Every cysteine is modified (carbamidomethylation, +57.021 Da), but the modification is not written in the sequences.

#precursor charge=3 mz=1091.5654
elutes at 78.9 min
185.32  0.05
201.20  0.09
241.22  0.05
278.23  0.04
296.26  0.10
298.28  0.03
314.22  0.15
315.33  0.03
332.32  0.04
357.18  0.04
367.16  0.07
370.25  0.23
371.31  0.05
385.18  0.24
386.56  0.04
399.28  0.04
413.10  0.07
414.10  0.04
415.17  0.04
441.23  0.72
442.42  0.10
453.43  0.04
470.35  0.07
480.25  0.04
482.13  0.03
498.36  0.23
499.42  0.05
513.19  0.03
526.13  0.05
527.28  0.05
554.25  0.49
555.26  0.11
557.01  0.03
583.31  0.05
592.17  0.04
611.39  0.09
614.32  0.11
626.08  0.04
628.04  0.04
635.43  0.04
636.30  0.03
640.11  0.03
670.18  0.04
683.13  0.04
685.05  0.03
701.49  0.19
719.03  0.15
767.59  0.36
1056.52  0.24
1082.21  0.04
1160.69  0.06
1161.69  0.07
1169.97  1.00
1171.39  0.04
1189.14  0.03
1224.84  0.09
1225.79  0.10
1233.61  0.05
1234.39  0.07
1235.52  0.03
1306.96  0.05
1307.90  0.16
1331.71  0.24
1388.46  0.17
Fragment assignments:
399.28	y3
719.03	y12²⁺
767.59	y13²⁺
1189.14	y22²⁺
1331.71	y25²⁺
1388.46	y26²⁺
201.20	b2
314.22	b3
385.18	b4
498.36	b5
611.39	b6
296.26	b3-H2O
367.16	b4-H2O
480.25	b5-H2O
1056.52	b22-H2O²⁺
470.35	a5
499.42	b5 iso1
Peptide candidates:
- EALAIIGDIN(deam)TATVSTPAPPPVDDSWLQHSR, 70%
- EALAIIGDINTATVSTPAPPPVDDSWLQHSR via the M+1 peak, 5%
Precursor neutral mass: 3271.674 Da

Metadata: The sample derives from Mus musculus. Sample details: material: retina; genotype: RhoP23H/WT heterozygous; health: retinitis pigmentosa model (autosomal dominant). Protease for the digest: trypsin. These are HCD spectra acquired on Orbitrap Fusion Lumos. Fragments were measured at unit resolution, so match them within 0.5 m/z.